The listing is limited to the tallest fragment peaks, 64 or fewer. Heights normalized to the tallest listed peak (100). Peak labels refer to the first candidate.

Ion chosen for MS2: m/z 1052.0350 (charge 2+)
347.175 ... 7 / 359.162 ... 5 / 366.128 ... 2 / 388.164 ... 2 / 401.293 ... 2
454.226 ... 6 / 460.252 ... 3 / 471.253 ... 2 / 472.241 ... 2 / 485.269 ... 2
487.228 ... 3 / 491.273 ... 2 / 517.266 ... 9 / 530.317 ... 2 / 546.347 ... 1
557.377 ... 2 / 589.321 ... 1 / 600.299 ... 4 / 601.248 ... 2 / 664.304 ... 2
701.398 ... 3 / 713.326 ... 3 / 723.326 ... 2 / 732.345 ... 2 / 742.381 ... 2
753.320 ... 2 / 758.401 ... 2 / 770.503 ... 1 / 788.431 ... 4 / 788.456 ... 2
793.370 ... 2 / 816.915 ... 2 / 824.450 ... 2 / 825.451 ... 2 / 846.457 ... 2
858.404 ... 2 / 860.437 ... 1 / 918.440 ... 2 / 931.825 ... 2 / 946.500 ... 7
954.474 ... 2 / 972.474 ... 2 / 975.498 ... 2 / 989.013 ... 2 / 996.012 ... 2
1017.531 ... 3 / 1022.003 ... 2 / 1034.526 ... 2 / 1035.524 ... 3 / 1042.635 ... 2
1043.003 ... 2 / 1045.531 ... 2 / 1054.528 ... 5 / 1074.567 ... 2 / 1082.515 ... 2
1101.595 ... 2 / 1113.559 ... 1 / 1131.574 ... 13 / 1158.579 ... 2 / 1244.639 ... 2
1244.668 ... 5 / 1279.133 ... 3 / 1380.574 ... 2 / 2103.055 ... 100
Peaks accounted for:
359.162: b4
388.164: int. QMQ
454.226: b5-H2O
460.252: y4
472.241: b5
517.266: y5
600.299: b6
701.398: y7
713.326: b7-H2O
788.431: y8
946.500: y10
954.474: b9-H2O
972.474: b9
1017.531: y11
1043.003: parent-H2O++
1074.567: y12
1113.559: y13-H2O
1131.574: y13
1244.668: y14
2103.055: parent
Candidate: ETGAIQMQLGGATGSLAGLDGR
Match probability: 0.99
Mods: none; Formula: C86H147N27O32S; Monoisotopic mass: 2102.0426 Da; Mass error: +6.1 ppm; Matched intensity: 66%; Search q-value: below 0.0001; Protein's organism: Caulobacter vibrioides; Residues whose order the peaks leave open: E1-A4, M7-Q8, T13-G14, L16-A17, L19-R22

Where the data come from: Derived from Caulobacter vibrioides NA1000. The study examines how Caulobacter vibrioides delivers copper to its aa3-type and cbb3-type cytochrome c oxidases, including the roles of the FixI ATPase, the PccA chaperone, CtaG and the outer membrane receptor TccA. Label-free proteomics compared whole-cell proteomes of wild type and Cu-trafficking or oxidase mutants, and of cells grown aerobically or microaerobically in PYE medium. Experimental condition: strain: NA1000; material: whole cells. Digestion was done with trypsin. The mass spectrometer used for acquisition was timsTOF Pro.